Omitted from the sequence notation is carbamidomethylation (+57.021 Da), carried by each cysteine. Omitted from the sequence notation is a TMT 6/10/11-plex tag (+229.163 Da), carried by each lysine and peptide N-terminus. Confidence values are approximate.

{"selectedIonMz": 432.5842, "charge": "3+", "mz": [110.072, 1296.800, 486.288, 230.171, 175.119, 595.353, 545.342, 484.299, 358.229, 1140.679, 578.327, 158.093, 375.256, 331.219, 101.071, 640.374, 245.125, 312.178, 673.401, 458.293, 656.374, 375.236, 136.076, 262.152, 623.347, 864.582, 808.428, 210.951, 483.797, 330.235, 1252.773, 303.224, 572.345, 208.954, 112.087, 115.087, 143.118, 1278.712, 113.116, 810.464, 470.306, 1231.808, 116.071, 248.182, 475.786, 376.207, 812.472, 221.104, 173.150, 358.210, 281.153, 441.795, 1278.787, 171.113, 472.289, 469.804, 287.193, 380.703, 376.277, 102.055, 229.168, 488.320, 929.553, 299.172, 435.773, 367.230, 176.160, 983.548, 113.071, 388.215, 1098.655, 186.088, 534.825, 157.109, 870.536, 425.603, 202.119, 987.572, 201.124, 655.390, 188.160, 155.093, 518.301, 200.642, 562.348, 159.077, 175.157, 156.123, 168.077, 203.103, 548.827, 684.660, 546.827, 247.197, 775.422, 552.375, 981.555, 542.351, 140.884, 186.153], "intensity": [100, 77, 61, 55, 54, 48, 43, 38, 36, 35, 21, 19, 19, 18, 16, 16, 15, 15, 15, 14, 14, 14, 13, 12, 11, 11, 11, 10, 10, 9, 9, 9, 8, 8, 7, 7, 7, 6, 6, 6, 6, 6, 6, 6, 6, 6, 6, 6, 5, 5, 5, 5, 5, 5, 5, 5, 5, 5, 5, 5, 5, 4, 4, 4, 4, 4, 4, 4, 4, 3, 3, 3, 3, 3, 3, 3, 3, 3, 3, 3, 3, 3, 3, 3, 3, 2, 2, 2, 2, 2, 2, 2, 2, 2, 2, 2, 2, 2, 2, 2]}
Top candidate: QQHQGILSR
P(correct): 99%
Molecular formula: C52[13C]4H95N18[15N]O16
Bonds covered: 8 of 8
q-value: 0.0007
Protein: Nuclear pore complex protein Nup153 (NUP153, P49790)
Position in protein: 34-42
Taxon: Homo sapiens
Neutral mass: 1294.731 Da
Assignments:
imm(Q) 101.071
imm(H) 110.072
imm(R-NH3) 112.087
GI-CO internal 143.118
y1-H2O 157.109
y1-NH3 158.093
GI internal 171.113
y1 175.119
QG internal 186.088
LS internal 201.124
intact tag 230.171
y2-NH3 245.125
y2 262.152
QGI internal 299.172
b3^2 312.178
a1 330.235
y3-NH3 358.210
b1 358.229
y3 375.236
b4^2 376.207
a2 458.293
y4-H2O 470.306
b2 486.288
y4 488.320
y5 545.342
a3 595.353
b3 623.347
y6-H2O 655.390
y6-NH3 656.374
y6 673.401
b5 808.428
y7 810.464

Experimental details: The specimen is from Homo sapiens. The sample: strain: iPSC line with NKX2-1 GFP and SFTPC tdTomato reporters; material: iPSC-derived alveolar epithelial type 2 cells; genotype: doxycycline-inducible KRAS G12D in AAVS1; extract: whole proteome; tmt mix: doxycycline vs vehicle. The enzyme used for digestion was trypsin. The peptides were measured on Q Exactive HF-X. Fragment m/z values are singly charged equivalents where a charge could be assigned, and as recorded otherwise.